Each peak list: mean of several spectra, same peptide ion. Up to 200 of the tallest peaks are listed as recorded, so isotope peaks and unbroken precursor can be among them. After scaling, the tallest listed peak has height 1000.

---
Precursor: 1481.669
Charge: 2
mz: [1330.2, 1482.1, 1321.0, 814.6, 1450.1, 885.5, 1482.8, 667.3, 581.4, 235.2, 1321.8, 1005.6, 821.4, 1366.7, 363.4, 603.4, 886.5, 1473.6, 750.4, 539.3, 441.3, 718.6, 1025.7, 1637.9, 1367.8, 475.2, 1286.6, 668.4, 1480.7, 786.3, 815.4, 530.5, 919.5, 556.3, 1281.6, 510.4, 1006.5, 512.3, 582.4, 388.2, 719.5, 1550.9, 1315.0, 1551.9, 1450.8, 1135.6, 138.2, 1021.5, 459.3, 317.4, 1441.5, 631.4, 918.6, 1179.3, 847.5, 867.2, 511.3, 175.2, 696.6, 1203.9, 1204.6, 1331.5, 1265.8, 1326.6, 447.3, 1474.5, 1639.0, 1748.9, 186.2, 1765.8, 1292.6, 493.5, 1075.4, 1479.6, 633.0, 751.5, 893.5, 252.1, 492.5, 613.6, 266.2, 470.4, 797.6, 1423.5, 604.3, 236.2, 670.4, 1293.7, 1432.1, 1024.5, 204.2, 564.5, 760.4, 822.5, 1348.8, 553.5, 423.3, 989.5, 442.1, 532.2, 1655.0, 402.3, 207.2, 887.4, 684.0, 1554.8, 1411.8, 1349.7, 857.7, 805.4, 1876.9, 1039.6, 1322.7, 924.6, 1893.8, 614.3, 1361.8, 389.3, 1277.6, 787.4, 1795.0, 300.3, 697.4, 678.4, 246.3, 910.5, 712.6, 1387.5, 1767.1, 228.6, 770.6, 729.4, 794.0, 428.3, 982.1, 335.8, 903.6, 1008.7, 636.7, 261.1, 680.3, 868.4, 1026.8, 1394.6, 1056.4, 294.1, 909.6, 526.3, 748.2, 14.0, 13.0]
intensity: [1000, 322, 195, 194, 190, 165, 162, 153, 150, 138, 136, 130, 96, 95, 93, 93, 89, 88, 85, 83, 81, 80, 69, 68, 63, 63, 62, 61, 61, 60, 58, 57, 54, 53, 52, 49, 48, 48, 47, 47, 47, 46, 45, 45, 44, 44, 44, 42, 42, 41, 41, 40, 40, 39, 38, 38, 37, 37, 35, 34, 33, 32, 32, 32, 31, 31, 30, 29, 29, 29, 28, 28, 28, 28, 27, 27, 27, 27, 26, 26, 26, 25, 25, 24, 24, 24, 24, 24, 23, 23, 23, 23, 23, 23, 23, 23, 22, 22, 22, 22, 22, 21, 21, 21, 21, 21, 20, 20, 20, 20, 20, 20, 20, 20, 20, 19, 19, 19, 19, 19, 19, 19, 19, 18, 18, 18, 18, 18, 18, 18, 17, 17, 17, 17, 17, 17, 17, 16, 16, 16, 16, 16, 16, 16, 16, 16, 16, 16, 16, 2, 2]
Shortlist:
- (ac)-M(ox)DPHQFAPSQQSALTMESAESTAAAAAR	99%
PTMs: acetylation on the N-terminus and oxidation on M1 | Formula: C122H192N36O46S2 | Intensity explained: 32% | Bonds covered: 20 of 27
Explained peaks:
y1: 175.2
y3: 317.4
y4: 388.2
b3: 402.3
y5-H2O: 441.3
y5-H2O isotope: 442.1
y5: 459.3
y6-H2O: 512.3
y6: 530.5
b4: 539.3
y7: 631.4
b5: 667.3
b5 isotope: 668.4
y14++: 684.0
y8: 718.6
y8 isotope: 719.5
a6: 786.3
b6: 814.6
b6 isotope: 815.4
y9: 847.5
b7: 885.5
b7 isotope: 886.5
y10: 918.6
y11: 1005.6
y11 isotope: 1006.5
y13: 1265.8
y26-H2O++: 1321.0
y14: 1366.7
y14 isotope: 1367.8
prec-NH3++: 1473.6
y16: 1550.9
y16 isotope: 1551.9
y17: 1637.9
y17 isotope: 1639.0
y18-NH3: 1748.9
y18: 1765.8
y19-NH3: 1876.9

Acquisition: The sample comes from Zea mays. Fragmentation = HCD. MS2 resolution: low (0.5 m/z tolerance).